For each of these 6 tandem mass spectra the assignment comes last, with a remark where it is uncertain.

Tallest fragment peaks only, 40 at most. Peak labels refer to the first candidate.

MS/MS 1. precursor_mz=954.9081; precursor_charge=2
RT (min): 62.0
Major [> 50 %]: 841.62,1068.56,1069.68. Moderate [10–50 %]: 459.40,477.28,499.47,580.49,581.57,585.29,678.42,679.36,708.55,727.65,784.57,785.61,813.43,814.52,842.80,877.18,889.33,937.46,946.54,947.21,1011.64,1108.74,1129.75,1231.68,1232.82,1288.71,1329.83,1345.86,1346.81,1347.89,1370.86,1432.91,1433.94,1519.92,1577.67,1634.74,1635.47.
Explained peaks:
477.28,y(4)
784.57,y(7) +YGS
1288.71,b(10)
Best candidate: EIM[+15.9949]KAYEEDYGSSLEE 35%

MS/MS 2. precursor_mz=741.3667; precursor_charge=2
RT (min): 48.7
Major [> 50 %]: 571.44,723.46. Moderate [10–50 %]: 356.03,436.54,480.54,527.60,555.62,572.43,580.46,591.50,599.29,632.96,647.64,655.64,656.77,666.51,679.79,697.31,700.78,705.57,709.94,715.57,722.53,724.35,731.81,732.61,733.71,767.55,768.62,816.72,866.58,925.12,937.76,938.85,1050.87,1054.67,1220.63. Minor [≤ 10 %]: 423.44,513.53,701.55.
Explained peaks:
480.54,y(4)
666.51,y(6) +GE
767.55,y(7) +T
866.58,y(8) +V
937.76,y(9) +A
1050.87,y(10) +L
715.57,b(7)
816.72,b(8) +T
1220.63,b(12)
591.50,y(5)-H2O
527.60,b(5)-H2O
599.29,b(6)-NH3
732.61,prec-H2O(2+)
938.85,y(9) iso1
Best candidate: TN[+0.9840]NTLAVTGEAFSR 65%; or TNN[+0.9840]TLAVTGEAFSR 30%
Localization is not certain.

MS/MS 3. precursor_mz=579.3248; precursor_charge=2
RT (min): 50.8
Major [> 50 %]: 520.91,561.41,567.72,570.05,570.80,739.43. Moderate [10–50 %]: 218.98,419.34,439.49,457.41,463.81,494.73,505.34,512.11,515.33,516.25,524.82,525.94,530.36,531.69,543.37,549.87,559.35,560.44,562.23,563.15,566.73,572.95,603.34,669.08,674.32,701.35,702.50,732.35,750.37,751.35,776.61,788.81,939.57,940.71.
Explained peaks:
218.98,y(2) +TV
419.34,y(4) +SI
701.35,y(7) +PNA
457.41,b(4)
739.43,b(7) +PNA
939.57,b(9) +SI
439.49,b(4)-H2O
570.05,prec-H2O(2+)
940.71,b(9) iso1
Best candidate: ILTEPNASITV 45%

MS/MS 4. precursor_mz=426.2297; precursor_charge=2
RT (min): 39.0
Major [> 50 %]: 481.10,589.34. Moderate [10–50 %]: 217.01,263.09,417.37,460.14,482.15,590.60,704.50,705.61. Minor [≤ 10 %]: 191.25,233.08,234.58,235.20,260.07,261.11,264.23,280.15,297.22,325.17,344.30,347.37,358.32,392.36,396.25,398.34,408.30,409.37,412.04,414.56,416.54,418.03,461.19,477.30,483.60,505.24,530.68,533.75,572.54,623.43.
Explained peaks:
347.37,y(3) +SLK
460.14,y(4) +L
589.34,y(5) +Q[+0.9840]
704.50,y(6) +D
263.09,b(2) +FD
392.36,b(3) +Q[+0.9840]
505.24,b(4) +L
235.20,a(2)
477.30,a(4)
417.37,prec-H2O(2+)
461.19,y(4) iso1
Best candidate: FDQ[+0.9840]LSLK 99%

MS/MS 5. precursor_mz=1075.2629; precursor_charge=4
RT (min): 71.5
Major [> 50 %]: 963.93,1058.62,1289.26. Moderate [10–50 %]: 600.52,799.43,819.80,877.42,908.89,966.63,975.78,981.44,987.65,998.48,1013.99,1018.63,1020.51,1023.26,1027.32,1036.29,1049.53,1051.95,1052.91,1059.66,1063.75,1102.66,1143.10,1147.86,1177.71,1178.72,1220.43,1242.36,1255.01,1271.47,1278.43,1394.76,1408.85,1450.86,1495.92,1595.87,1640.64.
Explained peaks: -
Best candidate: none found

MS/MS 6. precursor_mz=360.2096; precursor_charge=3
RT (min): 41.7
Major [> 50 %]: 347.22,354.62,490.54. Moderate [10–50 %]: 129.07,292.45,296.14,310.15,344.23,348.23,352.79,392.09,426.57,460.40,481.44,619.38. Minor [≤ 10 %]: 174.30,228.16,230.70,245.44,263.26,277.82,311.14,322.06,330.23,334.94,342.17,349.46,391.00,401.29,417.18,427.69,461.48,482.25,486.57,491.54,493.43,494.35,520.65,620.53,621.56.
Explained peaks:
347.22,y(3) +SLK
174.30,y(3)(2+)
460.40,y(4) +L
230.70,y(4)(2+)
352.79,y(6)(2+) +DQ[+0.9840]
426.57,y(7)(2+) +F
490.54,y(8)(2+) +K
228.16,b(2) +VK
619.38,b(5) +FDQ[+0.9840]
310.15,b(5)(2+)
129.07,y(1)-H2O
330.23,y(3)-NH3
481.44,y(8)-H2O(2+)
354.62,prec-H2O(3+)
461.48,y(4) iso1
620.53,b(5) iso1
Best candidate: VKFDQ[+0.9840]LSLK 90%

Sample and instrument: The peptides come from proteins digested with trypsin. MS/MS fragmentation: CID. Fragments were measured at unit resolution, so match them within 0.5 m/z.